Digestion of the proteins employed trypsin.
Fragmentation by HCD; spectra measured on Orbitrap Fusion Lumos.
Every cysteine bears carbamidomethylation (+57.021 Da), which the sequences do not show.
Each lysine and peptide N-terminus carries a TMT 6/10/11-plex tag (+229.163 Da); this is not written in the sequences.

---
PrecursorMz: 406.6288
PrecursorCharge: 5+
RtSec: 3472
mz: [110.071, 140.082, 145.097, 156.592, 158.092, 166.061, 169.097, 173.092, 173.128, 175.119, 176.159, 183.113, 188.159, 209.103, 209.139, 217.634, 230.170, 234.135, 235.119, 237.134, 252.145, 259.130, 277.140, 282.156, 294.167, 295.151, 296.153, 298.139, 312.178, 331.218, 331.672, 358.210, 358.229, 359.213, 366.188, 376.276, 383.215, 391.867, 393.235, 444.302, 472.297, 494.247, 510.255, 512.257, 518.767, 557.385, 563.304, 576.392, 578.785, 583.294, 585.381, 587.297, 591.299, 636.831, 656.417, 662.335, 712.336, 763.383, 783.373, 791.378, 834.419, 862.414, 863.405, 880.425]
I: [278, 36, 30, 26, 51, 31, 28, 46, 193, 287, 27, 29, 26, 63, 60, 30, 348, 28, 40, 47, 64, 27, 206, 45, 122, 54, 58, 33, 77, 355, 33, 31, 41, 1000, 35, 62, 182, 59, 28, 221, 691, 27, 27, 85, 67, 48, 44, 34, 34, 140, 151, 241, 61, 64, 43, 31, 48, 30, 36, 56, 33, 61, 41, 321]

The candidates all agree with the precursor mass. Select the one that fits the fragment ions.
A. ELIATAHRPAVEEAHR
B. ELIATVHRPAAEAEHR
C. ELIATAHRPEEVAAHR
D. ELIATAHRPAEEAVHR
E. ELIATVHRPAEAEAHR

Choice E (ELIATVHRPAEAEAHR). The counts of b and y ions that match are 10 for A, 15 for B, 9 for C, 8 for D and 17 for E.

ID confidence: near certain
Matched peaks: 110.071 is immonium H; 145.097 is internal AT-CO; 156.592 is y2²⁺; 158.092 is y1-NH3; 169.097 is internal PA; 173.092 is internal AT; 175.119 is y1; 209.103 is internal AH; 209.139 is internal VH-CO; 230.170 is intact tag; 237.134 is internal VH; 294.167 is y2-H2O; 295.151 is y2-NH3; 298.139 is internal PAE; 312.178 is y2; 331.218 is a1; 359.213 is b1; 366.188 is y3-NH3; 383.215 is y3; 391.867 is y10³⁺; 393.235 is internal VHR; 444.302 is a2; 472.297 is b2; 494.247 is y4-H2O; 510.255 is y9-NH3²⁺; 512.257 is y4; 518.767 is y9²⁺; 557.385 is a3; 578.785 is y10-NH3²⁺; 583.294 is y5; 585.381 is b3; 587.297 is y10²⁺; 636.831 is y11²⁺; 656.417 is b4; 712.336 is y6; 783.373 is y7; 862.414 is y8-H2O; 863.405 is y8-NH3; 880.425 is y8